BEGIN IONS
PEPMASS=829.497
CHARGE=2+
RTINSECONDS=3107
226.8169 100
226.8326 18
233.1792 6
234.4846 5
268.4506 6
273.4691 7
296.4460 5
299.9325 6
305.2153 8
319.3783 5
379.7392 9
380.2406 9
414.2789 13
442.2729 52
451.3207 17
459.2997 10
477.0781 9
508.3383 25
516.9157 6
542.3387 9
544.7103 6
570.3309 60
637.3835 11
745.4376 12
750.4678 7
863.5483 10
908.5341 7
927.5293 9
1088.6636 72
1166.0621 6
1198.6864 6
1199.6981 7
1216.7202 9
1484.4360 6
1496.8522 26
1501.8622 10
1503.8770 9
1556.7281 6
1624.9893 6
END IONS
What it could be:
1. [TMTpro]-HQPGALLEGK[TMTpro] (99%)
Modifications: a TMTpro tag on the N-terminus and a TMTpro tag on K10
Intensity explained: 50%
Backbone bonds with an ion: 7 of 9
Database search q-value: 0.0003
Taxon: Bdellovibrio bacteriovorus
Neutral mass: 1656.979 Da
Matched peaks: y8 = 1088.66 | b2 = 570.33 | b1 = 442.27 | y2 = 508.34 | y1 = 451.32 | a1 = 414.28 | y3 = 637.38 | y5 = 863.55 | y9 = 1216.72 | a2 = 542.34 | cleaved tag = 305.22 | b6 = 908.53 | y4 = 750.47 | y9-NH3 = 1199.70

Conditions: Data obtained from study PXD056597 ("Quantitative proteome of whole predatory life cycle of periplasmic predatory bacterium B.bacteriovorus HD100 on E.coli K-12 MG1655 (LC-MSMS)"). Source species: Bdellovibrio bacteriovorus HD100. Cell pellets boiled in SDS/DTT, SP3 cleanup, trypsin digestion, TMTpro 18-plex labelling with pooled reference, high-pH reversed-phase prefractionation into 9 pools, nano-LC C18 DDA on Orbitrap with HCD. Proteolysis was carried out with trypsin. MS used: Orbitrap Fusion Lumos.